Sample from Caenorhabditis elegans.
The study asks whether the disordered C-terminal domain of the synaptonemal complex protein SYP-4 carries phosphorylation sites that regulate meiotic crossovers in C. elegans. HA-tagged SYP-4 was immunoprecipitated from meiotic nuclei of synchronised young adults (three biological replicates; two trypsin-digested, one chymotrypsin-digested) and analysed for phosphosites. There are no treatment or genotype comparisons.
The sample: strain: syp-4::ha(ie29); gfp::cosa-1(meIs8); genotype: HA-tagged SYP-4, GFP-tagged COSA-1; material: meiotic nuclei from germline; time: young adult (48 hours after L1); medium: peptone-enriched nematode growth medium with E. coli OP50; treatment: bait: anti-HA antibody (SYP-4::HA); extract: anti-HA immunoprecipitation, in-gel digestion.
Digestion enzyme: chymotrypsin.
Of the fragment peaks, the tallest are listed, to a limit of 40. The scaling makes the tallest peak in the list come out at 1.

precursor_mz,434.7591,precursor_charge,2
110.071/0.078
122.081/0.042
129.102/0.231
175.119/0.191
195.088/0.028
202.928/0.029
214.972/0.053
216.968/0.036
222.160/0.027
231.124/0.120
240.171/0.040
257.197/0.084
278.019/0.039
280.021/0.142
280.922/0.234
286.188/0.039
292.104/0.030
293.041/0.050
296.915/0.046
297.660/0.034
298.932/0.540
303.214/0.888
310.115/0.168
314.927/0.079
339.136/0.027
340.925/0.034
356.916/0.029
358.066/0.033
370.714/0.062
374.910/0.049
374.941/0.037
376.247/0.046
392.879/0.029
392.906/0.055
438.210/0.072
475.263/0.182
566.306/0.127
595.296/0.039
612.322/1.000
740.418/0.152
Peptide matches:
1. KKHGDKR	99%
Formula: C36H65N15O10; Theoretical neutral mass: 867.5039 Da; Explained intensity: 62%; Bonds covered: 5 of 6; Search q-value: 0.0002; Measured neutral mass: 867.504 Da; Specificity: one end was not made by the enzyme; Order taken from the database: G4-D5
Interpreted peaks:
110.071,imm(H)
175.119,y1
195.088,internal HG
240.171,b2-NH3
257.197,b2
286.188,y2-NH3
297.660,y5-H2O^2+
303.214,y2
310.115,internal HGD
370.714,y6^2+
376.247,b3-H2O
438.210,internal KHGD
475.263,y4
566.306,b5
595.296,y5-NH3
612.322,y5
740.418,y6